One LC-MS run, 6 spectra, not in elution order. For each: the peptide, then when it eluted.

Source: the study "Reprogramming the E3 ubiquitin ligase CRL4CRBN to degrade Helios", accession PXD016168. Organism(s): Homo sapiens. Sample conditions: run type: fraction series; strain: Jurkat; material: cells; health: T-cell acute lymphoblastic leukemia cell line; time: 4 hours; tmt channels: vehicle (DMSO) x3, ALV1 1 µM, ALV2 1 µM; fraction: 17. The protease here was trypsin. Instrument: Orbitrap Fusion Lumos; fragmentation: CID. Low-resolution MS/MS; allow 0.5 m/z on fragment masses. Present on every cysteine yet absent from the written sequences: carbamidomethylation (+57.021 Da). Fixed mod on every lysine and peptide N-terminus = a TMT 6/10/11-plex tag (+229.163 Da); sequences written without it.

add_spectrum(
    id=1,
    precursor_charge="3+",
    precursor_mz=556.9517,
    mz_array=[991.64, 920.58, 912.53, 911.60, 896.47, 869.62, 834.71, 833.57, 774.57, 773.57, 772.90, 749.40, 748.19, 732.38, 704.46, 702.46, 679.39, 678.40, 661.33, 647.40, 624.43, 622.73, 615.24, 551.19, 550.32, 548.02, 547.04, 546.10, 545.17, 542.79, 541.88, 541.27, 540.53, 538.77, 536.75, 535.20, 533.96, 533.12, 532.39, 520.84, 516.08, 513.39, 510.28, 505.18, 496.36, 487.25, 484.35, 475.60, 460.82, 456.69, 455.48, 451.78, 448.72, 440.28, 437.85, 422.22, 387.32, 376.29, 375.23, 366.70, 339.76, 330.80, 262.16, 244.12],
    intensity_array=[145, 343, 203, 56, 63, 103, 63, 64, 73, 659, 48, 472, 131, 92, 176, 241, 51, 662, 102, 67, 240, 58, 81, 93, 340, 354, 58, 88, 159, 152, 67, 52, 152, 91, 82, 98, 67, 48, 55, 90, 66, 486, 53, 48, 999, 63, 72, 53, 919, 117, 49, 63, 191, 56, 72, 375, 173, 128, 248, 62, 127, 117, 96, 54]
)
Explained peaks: {"y(2)": 262.16, "y(3)": 422.22, "y(4)": 550.32, "y(5)": 678.40, "y(5)^2": 339.76, "y(6)": 749.40, "y(6)^2": 375.23, "y(7)": 896.47, "y(7)^2": 448.72, "y(8)^2": 484.35, "y(9)^2": 541.88, "b(4)": 702.46, "b(5)": 773.57, "b(5)^2": 387.32, "b(6)": 920.58, "b(6)^2": 460.82, "b(7)": 991.64, "b(7)^2": 496.36, "b(9)^2": 624.43, "b(10)^2": 704.46, "b(11)^2": 748.19, "y(2)-H2O": 244.12, "y(4)-H2O": 532.39, "y(5)-NH3": 661.33, "y(6)-NH3": 732.38, "b(6)-H2O^2": 451.78, "y(4) 13C": 551.19, "y(5) 13C": 679.39, "b(5) 13C": 774.57}
Sequences that fit:
1) MILDAFAQQCSR (almost certain)
Elution time: 137.9 minutes

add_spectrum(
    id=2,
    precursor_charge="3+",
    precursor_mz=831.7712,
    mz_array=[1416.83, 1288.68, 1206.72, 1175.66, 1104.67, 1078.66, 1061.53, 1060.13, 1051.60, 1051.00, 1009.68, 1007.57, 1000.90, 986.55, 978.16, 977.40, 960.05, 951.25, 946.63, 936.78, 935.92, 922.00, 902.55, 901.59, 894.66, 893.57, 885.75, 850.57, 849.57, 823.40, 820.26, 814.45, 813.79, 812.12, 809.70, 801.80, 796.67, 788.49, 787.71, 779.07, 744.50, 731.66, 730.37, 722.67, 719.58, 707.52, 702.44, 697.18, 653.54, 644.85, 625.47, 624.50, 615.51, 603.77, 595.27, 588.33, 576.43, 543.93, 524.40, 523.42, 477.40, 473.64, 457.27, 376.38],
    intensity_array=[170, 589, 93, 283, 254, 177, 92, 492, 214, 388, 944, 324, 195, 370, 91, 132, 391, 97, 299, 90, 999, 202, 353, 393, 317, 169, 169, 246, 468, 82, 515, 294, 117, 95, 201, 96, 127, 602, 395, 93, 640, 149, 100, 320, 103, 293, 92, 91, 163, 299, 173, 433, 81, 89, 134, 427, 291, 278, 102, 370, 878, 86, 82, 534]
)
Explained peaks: {"y(1)": 376.38, "y(2)": 523.42, "y(3)": 624.50, "y(4)": 787.71, "y(5)": 901.59, "y(12)^2": 823.40, "b(2)": 457.27, "b(4)": 615.51, "b(5)": 702.44, "b(6)": 849.57, "b(7)": 946.63, "b(10)^2": 653.54, "b(11)^2": 697.18, "b(15)^2": 935.92, "b(12)-H2O^2": 731.66, "y(2) 13C": 524.40, "y(3) 13C": 625.47, "b(6) 13C": 850.57}
Sequences that fit:
1) NLSASFPTEESSINYTFK (almost certain)
Elution time: 163.0 minutes

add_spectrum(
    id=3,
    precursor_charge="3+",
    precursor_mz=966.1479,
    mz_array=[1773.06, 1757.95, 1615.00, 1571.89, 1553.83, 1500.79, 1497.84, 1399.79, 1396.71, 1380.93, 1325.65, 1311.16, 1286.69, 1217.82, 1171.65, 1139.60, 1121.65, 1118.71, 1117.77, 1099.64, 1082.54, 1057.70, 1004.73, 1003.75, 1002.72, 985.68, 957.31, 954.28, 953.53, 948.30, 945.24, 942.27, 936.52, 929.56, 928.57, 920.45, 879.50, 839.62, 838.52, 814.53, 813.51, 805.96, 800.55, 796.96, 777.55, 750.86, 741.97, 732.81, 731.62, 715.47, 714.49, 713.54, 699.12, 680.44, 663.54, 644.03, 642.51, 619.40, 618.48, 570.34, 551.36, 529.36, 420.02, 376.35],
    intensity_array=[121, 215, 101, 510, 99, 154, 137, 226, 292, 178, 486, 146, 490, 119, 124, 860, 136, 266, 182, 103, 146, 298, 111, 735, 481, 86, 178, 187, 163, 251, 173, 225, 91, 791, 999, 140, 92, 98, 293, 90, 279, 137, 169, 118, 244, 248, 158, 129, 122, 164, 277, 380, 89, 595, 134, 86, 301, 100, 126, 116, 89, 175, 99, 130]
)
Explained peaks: {"y(6)": 680.44, "y(8)": 838.52, "y(8)^2": 420.02, "y(9)": 953.53, "y(10)": 1082.54, "y(11)": 1139.60, "y(12)": 1325.65, "y(12)^2": 663.54, "y(13)": 1396.71, "y(13)^2": 699.12, "y(14)": 1497.84, "y(15)^2": 805.96, "y(18)^2": 920.45, "b(3)": 529.36, "b(4)": 642.51, "b(5)": 713.54, "b(6)": 800.55, "b(8)": 928.57, "b(9)": 1057.70, "b(11)": 1171.65, "b(12)": 1286.69, "b(12)^2": 644.03, "b(13)": 1399.79, "b(14)": 1500.79, "b(14)^2": 750.86, "b(15)": 1571.89, "b(16)": 1757.95, "b(16)^2": 879.50, "b(25)^2": 1311.16, "y(9)-NH3": 936.52, "y(11)-H2O": 1121.65, "y(15)-H2O^2": 796.96, "b(14)-H2O^2": 741.97, "b(15)-H2O": 1553.83, "b(15)-H2O^2": 777.55, "y(8) 13C": 839.62}
Sequences that fit:
1) EGLLASGAEGGDLTAWGEDGTPLGHTR (almost certain)
Elution time: 145.6 minutes

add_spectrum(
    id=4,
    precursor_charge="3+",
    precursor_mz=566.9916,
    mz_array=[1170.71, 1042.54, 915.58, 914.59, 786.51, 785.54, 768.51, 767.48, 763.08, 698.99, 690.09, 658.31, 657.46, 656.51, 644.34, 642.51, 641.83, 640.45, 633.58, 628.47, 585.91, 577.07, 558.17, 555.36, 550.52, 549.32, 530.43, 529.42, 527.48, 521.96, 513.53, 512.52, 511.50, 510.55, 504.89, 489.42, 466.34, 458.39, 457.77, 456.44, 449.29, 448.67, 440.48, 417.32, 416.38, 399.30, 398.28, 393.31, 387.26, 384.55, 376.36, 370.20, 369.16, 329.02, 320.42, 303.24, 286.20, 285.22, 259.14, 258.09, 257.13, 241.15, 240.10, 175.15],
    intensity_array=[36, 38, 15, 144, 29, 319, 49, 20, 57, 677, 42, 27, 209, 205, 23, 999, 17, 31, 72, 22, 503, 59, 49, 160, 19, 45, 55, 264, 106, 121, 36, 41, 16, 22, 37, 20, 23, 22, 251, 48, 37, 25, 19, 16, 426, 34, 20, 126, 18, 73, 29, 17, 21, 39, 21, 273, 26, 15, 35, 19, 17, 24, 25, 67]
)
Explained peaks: {"y(1)": 175.15, "y(2)": 303.24, "y(3)": 416.38, "y(4)": 529.42, "y(5)": 657.46, "y(6)^2": 393.31, "b(2)": 456.44, "b(3)": 527.48, "b(4)": 656.51, "b(7)": 1042.54, "b(7)^2": 521.96, "b(8)": 1170.71, "b(8)^2": 585.91, "b(9)^2": 642.51, "b(10)^2": 698.99, "b(11)^2": 763.08, "y(2)-NH3": 286.20, "y(3)-NH3": 399.30, "y(5)-NH3": 640.45, "b(5)-H2O": 767.48, "b(8)-H2O^2": 577.07, "b(9)-H2O^2": 633.58, "b(10)-H2O^2": 690.09, "a(4)": 628.47, "y(7)^2 or b(6)^2": 457.77, "y(6) or b(5)": 785.54, "y(7) or b(6)": 914.59, "y(3) 13C": 417.32, "y(4) 13C": 530.43, "y(5) 13C": 658.31}
Sequences that fit:
1) LLAEEEQQLLQR (almost certain)
Elution time: 137.0 minutes

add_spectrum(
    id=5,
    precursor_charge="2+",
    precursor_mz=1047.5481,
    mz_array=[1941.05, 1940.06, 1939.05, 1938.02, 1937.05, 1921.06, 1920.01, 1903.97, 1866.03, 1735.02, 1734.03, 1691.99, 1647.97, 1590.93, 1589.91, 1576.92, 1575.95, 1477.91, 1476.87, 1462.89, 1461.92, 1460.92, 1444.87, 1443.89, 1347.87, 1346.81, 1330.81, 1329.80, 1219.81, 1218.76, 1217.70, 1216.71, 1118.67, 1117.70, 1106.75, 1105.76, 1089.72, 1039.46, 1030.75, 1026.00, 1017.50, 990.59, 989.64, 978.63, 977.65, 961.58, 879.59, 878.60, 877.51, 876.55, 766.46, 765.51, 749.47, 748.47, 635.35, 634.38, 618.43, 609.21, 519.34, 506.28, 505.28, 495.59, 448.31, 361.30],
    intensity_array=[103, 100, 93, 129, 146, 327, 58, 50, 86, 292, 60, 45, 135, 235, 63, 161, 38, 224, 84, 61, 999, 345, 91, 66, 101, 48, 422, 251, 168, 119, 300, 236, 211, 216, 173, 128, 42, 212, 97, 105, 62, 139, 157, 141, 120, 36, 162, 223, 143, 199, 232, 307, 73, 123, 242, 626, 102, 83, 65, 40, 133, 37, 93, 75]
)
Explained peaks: {"y(4)": 505.28, "y(5)": 618.43, "y(6)": 765.51, "y(7)": 878.60, "y(8)": 977.65, "y(9)": 1105.76, "y(10)": 1218.76, "y(11)": 1346.81, "y(12)": 1460.92, "y(13)": 1575.95, "y(15)": 1734.03, "b(1)": 361.30, "b(2)": 448.31, "b(3)": 519.34, "b(4)": 634.38, "b(5)": 748.47, "b(6)": 876.55, "b(7)": 989.64, "b(8)": 1117.70, "b(9)": 1216.71, "b(10)": 1329.80, "b(11)": 1476.87, "b(12)": 1589.91, "b(15)": 1920.01, "y(12)-NH3": 1443.89, "a(7)": 961.58, "a(8)": 1089.72, "p-NH3^2": 1039.46, "y(4) 13C": 506.28, "b(4) 13C": 635.35, "b(5) 13C": 749.47, "b(6) 13C": 877.51, "y(7) 13C": 879.59}
Sequences that fit:
1) MSADNQLQVIFITNDR (almost certain)
Elution time: 159.5 minutes

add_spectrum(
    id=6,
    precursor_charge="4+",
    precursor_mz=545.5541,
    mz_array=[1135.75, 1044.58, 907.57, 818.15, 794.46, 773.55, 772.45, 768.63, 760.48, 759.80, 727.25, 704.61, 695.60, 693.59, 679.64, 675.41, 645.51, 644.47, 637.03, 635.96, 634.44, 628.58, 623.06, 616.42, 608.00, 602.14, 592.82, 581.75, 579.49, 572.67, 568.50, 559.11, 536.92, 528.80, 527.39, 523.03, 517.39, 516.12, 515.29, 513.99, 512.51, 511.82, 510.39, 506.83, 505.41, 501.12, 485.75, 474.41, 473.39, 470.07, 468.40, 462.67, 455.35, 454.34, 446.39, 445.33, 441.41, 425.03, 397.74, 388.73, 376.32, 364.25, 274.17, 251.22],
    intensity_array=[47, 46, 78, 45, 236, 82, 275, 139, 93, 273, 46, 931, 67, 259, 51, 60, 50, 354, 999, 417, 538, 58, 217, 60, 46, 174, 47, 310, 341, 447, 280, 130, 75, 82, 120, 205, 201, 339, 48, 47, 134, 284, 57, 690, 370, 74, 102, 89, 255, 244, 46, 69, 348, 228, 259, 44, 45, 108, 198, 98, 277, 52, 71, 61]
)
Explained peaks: {"y(1)": 376.32, "y(2)": 505.41, "y(3)": 634.44, "y(4)": 794.46, "y(4)^2": 397.74, "y(5)": 907.57, "y(5)^2": 454.34, "y(6)": 1044.58, "y(6)^2": 523.03, "y(7)^2": 579.49, "y(8)^2": 635.96, "y(9)^2": 704.61, "y(9)^3": 470.07, "y(10)^2": 768.63, "y(11)^2": 818.15, "b(2)": 446.39, "b(4)": 644.47, "b(5)": 772.45, "b(6)^2": 455.35, "b(7)^2": 511.82, "b(8)": 1135.75, "b(8)^2": 568.50, "b(9)^2": 637.03, "b(10)^2": 693.59, "b(11)^3": 516.12, "y(9)-H2O^2": 695.60, "b(3)-H2O": 527.39, "a(3)": 517.39, "b(4) 13C": 645.51}
Sequences that fit:
1) ESVVQHLIHLCEEK (almost certain)
Elution time: 124.7 minutes